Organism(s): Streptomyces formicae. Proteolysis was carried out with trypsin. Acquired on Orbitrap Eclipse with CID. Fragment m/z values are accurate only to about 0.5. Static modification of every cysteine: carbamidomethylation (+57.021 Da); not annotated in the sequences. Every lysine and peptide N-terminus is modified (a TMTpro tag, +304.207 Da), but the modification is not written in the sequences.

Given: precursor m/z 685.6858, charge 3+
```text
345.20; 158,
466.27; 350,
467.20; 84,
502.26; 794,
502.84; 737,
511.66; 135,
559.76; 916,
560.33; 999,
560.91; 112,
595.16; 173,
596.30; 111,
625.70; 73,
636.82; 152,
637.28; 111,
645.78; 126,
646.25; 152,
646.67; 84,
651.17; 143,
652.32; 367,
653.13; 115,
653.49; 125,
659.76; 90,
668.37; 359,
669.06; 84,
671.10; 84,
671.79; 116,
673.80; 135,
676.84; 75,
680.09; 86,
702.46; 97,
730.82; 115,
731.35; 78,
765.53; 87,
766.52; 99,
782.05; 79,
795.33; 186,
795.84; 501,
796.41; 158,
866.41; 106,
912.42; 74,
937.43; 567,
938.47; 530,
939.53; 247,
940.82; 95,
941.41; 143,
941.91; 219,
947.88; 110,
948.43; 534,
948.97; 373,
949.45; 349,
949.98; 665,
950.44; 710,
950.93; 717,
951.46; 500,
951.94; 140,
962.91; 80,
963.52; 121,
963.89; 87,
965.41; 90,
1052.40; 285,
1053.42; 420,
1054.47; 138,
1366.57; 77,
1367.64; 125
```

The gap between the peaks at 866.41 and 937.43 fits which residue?
A residue mass of 71.04, that of alanine (A), matches the observed gap of 71.02.

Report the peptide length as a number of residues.
The peptide is 16 residues long.

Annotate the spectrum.
b3^2	345.20
y4	466.27
y4 isotope	467.20
b6^2	502.26
b7^2	559.76
y5	595.16
b9-H2O^2	636.82
b9^2	646.25
y6	652.32
y6 isotope	653.13
b10^2	702.46
b11^2	730.82
y7	765.53
b12^2	795.84
y8	866.41
b14^2	912.42
y9	937.43
b15^2	941.41
y10	1052.40
y13	1366.57

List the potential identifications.
LRDAQDDATLGEYAGR
Reliability: 99%

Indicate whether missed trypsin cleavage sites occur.
Total missed: 1 (after R2).

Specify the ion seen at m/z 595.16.
m/z 595.16: y5, the last 5 residues (EYAGR), charge 1+.

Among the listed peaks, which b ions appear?
b3, b6, b7, b9, b10, b11, b12, b14 and b15.

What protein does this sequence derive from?
Transcription termination/antitermination protein NusA (nusA, A0A291QH72), residues 98 to 113.